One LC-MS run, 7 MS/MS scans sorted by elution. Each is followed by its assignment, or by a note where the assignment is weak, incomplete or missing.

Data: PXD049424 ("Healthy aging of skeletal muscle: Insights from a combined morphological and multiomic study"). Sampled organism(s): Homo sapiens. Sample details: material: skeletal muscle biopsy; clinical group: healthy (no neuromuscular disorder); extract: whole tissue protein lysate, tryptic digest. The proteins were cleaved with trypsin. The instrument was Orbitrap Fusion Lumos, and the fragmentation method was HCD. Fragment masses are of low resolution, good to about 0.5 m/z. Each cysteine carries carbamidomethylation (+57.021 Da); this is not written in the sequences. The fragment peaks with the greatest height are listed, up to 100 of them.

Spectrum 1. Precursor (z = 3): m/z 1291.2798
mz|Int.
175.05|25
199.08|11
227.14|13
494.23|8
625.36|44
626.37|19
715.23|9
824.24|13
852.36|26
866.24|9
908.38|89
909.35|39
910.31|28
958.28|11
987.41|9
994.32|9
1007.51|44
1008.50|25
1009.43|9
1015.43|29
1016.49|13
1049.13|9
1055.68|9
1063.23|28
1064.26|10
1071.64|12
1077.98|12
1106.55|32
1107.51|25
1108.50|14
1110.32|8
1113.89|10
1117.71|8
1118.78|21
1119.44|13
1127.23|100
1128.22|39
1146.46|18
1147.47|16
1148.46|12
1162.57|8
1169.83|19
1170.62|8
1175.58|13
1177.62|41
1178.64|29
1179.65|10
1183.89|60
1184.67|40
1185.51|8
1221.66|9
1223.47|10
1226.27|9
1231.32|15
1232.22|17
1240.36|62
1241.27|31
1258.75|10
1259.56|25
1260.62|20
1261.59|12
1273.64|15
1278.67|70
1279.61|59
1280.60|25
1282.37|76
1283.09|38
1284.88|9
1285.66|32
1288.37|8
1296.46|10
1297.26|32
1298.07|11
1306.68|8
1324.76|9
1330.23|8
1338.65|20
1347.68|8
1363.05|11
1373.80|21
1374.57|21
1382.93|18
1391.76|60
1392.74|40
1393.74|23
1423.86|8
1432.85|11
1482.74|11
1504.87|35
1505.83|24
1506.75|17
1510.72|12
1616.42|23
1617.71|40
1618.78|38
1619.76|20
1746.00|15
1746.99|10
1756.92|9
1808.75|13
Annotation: y1 (175.05), y4 (494.23), y5 (625.36), y8 (908.38), y9 (1007.51), y10 (1106.55), y11 (1177.62), y12 (1278.67), y13 (1391.76), y14 (1504.87), y16 (1746.00), y20++ (1063.23), y21++ (1127.23), y24++ (1306.68), y25++ (1363.05), y27++ (1510.72), b2 (227.14), b6 (715.23), b7 (852.36), b8 (1015.43), b9 (1146.46), b10 (1259.56), b20++ (1183.89), b22++ (1297.26), b23++ (1347.68), b25++ (1432.85), b23-H2O++ (1338.65), b25-H2O++ (1423.86), a8 (987.41), b21++ or y23-H2O++ (1240.36), y5 isotope (626.37), y8 isotope (909.35), y9 isotope (1008.50), b8 isotope (1016.49), y10 isotope (1107.51), b9 isotope (1147.47), y11 isotope (1178.64), y12 isotope (1279.61), y13 isotope (1392.74), y14 isotope (1505.83), y16 isotope (1746.99)
Sequence: LLEEDDHYMIN[Deamidated]EDQQGGHQLIITAVVPADMGVYR isolated at M+1
Assignment confidence: 90%
Alternatives: -

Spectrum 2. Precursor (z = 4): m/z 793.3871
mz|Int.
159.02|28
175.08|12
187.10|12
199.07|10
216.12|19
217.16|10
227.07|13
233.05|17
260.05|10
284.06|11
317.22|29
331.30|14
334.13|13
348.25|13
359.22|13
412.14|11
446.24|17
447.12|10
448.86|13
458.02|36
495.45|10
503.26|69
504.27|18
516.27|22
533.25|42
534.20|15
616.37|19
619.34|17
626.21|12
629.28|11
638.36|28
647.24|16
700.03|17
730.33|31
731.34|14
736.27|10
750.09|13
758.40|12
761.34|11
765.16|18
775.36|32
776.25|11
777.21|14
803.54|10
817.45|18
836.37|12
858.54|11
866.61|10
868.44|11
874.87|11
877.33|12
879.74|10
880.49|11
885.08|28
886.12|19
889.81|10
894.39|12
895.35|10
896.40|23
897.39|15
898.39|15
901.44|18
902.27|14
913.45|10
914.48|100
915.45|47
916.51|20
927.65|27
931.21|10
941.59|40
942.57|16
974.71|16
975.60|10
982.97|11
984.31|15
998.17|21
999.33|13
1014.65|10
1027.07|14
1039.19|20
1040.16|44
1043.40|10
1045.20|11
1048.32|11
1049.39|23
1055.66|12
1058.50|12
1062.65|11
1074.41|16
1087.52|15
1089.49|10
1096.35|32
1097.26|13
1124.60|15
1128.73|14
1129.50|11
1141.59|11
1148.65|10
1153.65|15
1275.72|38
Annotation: y1 (175.08), y4 (446.24), y5 (503.26), y6 (616.37), y7 (730.33), y8 (817.45), y9 (914.48), y9++ (458.02), y10 (1074.41), y16++ (868.44), b2 (216.12), b7 (901.44), b8 (1087.52), b13++ (803.54), b14++ (885.08), b15++ (941.59), b16++ (998.17), b18++ (1128.73), b2-NH3 (199.07), imm. W (159.02), y5 isotope (504.27), y7 isotope (731.34), y9 isotope (915.45)
Sequence: SKDYEFMWNPHLGYILTCPSNLGTGLR isolated at M+1
Assignment confidence: 90%
Alternatives: -

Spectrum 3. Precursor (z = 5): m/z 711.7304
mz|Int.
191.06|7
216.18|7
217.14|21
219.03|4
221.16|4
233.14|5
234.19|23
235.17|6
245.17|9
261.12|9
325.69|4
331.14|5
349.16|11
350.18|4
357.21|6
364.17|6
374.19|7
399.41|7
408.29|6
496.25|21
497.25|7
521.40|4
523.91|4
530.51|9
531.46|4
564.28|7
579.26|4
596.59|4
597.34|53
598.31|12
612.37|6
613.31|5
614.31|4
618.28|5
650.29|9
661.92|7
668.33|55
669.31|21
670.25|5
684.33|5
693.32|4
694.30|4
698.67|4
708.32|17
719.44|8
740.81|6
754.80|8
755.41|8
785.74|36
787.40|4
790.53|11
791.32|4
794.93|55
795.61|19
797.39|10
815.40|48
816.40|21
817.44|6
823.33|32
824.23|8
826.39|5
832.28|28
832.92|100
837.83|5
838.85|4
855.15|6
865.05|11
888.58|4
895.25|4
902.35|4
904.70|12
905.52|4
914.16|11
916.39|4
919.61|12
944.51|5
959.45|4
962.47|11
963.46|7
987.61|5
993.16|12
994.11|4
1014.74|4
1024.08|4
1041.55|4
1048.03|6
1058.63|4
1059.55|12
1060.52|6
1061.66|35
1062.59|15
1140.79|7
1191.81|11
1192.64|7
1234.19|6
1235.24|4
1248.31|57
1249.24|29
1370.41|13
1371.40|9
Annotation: y2 (234.19), y3 (349.16), y4 (496.25), y5 (597.34), y6 (668.33), y7 (815.40), y8 (962.47), y9 (1059.55), y9++ (530.51), y13++ (785.74), b6 (684.33), b14++ (790.53), b16++ (919.61), b17++ (993.16), b18++ (1061.66), b20++ (1191.81), b20+++ (794.93), b21++ (1248.31), b22+++ (865.05), b23++ (1370.41), y2-NH3 (217.14), y5-H2O (579.26), y6-H2O (650.29), y7-H2O (797.39), y8-H2O (944.51), y9-H2O (1041.55), y3 isotope (350.18), y4 isotope (497.25), y5 isotope (598.31), y6 isotope (669.31), y7 isotope (816.40), y8 isotope (963.46), y9 isotope (1060.52)
Sequence: SKDSEHYKAFEDAAEEFHPYIPFFATFDSK isolated at M+1
Assignment confidence: 99%
Alternatives: -

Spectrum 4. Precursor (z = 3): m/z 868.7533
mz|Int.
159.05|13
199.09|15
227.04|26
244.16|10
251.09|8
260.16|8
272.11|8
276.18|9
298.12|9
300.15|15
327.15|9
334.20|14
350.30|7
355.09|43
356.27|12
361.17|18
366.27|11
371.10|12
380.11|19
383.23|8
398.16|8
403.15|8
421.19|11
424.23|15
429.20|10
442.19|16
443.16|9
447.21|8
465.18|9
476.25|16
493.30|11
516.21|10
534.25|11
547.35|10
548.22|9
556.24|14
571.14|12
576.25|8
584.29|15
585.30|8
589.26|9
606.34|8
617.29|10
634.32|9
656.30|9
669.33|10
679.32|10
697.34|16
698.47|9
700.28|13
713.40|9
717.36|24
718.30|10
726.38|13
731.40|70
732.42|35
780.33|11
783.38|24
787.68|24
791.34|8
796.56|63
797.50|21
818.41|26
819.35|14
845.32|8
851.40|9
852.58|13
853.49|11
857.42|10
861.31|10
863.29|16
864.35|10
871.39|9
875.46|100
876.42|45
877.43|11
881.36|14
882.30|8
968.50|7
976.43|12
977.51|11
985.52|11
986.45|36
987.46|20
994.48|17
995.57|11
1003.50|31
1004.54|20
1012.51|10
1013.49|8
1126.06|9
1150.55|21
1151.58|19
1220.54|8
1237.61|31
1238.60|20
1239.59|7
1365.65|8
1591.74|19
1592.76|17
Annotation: y2 (260.16), y3 (361.17), y4 (476.25), y5 (547.35), y6 (634.32), y7 (731.40), y7++ (366.27), y8 (818.41), y9 (875.46), y10 (1004.54), y11++ (576.25), y15++ (796.56), b2 (251.09), b3 (398.16), b4 (584.29), b5 (697.34), b8 (1012.51), b17++ (986.45), y6-NH3 (617.29), y7-H2O (713.40), y9-H2O (857.42), b5-H2O (679.32), b8-H2O (994.48), a4 (556.24), a5 (669.33), a7 (871.39), y12 or b10 (1238.60), imm. W (159.05), b5 isotope (698.47), y7 isotope (732.42), y8 isotope (819.35), y9 isotope (876.42), b8-H2O isotope (995.57), b8 isotope (1013.49)
Sequence: YSFWLTTIPEQSFQ[Deamidated]GSPSADTLK
Assignment confidence: 75%
Alternatives: YSFWLTTIPEQ[Deamidated]SFQGSPSADTLK (confidence 10%); YSFWLTTIPEQSFQGSPSADTLK isolated at M+1 (confidence 10%)

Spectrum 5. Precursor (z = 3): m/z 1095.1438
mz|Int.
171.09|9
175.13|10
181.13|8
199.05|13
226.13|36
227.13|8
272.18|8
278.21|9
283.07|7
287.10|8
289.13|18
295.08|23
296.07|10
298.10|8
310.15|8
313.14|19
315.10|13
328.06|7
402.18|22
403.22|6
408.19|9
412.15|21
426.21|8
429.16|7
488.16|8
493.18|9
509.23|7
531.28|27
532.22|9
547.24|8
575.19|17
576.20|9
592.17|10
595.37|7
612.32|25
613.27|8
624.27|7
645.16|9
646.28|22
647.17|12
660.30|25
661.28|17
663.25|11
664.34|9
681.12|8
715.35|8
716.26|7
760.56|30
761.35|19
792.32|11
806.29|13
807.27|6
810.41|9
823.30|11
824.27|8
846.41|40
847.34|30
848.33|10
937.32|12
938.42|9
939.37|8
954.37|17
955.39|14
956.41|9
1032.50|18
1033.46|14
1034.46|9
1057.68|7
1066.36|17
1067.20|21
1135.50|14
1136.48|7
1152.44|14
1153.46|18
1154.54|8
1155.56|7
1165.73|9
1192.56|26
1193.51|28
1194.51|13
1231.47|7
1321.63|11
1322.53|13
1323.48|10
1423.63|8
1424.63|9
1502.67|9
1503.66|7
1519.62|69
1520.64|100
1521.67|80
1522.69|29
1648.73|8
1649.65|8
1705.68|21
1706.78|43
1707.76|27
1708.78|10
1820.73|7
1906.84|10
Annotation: y1 (175.13), y2 (289.13), y3 (402.18), y4 (531.28), y5 (660.30), y6 (846.41), y7 (1032.50), y8 (1192.56), y9 (1321.63), y11 (1519.62), y11++ (760.56), y12 (1648.73), y13 (1705.68), y17++ (1066.36), b2 (315.10), b3 (429.16), b4 (592.17), b5 (663.25), b6 (823.30), b7 (954.37), b9 (1152.44), y2-NH3 (272.18), y11-NH3 (1502.67), b2-NH3 (298.10), b4-NH3 (575.19), b5-NH3 (646.28), b6-NH3 (806.29), b7-NH3 (937.32), b9-NH3 (1135.50), b10-H2O (1231.47), a2 (287.10), b3-NH3 or b6++ (412.15), y3 isotope (403.22), y4 isotope (532.22), b5-NH3 isotope (647.17), b6-NH3 isotope (807.27), b7-NH3 isotope (938.42), y7 isotope (1033.46), b9-NH3 isotope (1136.48), y11-NH3 isotope (1503.66), y12 isotope (1649.65)
Sequence: QWNYACMPTPQSLGEPTECWWEEINR isolated at M+1
Assignment confidence: 60%
Alternatives: -

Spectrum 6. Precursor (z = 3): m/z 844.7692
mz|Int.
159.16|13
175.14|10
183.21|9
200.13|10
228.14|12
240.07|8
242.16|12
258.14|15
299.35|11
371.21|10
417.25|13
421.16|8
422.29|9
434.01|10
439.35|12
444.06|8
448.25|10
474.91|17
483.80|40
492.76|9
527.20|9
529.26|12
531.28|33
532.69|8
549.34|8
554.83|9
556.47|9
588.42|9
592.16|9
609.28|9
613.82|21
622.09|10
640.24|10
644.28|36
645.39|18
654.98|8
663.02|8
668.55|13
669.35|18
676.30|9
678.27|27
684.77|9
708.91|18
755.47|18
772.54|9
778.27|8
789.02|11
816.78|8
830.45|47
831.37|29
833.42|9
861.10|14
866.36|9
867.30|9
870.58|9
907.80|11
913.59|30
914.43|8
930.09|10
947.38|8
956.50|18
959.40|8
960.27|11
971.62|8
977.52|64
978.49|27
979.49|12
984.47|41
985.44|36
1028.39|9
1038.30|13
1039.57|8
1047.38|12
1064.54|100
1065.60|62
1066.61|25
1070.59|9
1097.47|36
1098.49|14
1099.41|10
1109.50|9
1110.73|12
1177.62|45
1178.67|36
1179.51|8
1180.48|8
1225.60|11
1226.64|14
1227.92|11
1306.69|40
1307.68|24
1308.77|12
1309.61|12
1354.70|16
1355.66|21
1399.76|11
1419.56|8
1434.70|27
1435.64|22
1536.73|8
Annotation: y1 (175.14), y3 (417.25), y4 (531.28), y5 (644.28), y6 (830.45), y7 (977.52), y8 (1064.54), y9 (1177.62), y10 (1306.69), y11 (1434.70), b5++ (299.35), b7 (755.47), b9 (913.59), b10 (984.47), b10++ (492.76), b11 (1097.47), b11++ (549.34), b12 (1225.60), b13 (1354.70), b15++ (778.27), b15-H2O (1536.73), a10 (956.50), imm. W (159.16), y5 isotope (645.39), y6 isotope (831.37), b9 isotope (914.43), y7 isotope (978.49), y8 isotope (1065.60), b11 isotope (1098.49), y9 isotope (1178.67), y10 isotope (1307.68), y11 isotope (1435.64)
Sequence: LDRDPASGTALQEISFWLNLER isolated at M+1
Assignment confidence: 70%
Alternatives: LDRDPASGTALQ[Deamidated]EISFWLNLER (confidence 20%)

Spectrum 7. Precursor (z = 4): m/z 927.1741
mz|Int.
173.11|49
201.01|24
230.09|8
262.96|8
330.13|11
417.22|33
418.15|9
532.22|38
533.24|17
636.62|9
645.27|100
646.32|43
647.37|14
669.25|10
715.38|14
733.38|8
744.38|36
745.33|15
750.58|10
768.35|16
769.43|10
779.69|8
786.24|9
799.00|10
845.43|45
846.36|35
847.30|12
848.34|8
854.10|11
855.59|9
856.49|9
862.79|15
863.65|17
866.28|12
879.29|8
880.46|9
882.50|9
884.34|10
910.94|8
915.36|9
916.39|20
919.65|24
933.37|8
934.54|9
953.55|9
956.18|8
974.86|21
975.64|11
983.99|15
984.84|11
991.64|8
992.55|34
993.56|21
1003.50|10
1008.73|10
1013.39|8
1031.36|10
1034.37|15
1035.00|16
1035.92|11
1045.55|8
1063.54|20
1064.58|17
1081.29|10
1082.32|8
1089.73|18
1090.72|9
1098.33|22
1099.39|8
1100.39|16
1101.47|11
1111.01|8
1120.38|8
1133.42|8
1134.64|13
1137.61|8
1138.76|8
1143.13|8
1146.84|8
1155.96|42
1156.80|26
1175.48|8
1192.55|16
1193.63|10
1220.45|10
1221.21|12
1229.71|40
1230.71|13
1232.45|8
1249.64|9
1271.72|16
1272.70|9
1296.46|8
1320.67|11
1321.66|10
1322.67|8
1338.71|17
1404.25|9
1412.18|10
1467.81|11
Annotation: y3 (417.22), y4 (532.22), y5 (645.27), y6 (744.38), y7 (845.43), y8 (992.55), y9 (1063.54), y10 (1192.55), y11 (1320.67), y12 (1467.81), y13++ (799.00), y15++ (919.65), y16++ (983.99), y18++ (1098.33), y19++ (1155.96), b3 (330.13), b9 (884.34), b10 (1031.36), b18++ (991.64), y9-H2O (1045.55), y10-NH3 (1175.48), b9-H2O (866.28), b10-H3PO4 (933.37), b10-H2O (1013.39), b11-H2O (1100.39), b12-NH3 (1232.45), b20-H2O++ (1111.01), a2 (173.11), y3 isotope (418.15), y4 isotope (533.24), y5 isotope (646.32), y6 isotope (745.33), y8 isotope (993.56), b11-H2O isotope (1101.47), y11 isotope (1321.66)
Sequence: TVEGGSS[Phospho]SVFSMFDQTQIQEFKEAFTVIDQNR
Assignment confidence: 45%
Alternatives: TVEGGS[Phospho]SSVFSMFDQTQIQEFKEAFTVIDQNR (confidence 35%); TVEGGSSS[Phospho]VFSMFDQTQIQEFKEAFTVIDQNR (confidence 15%)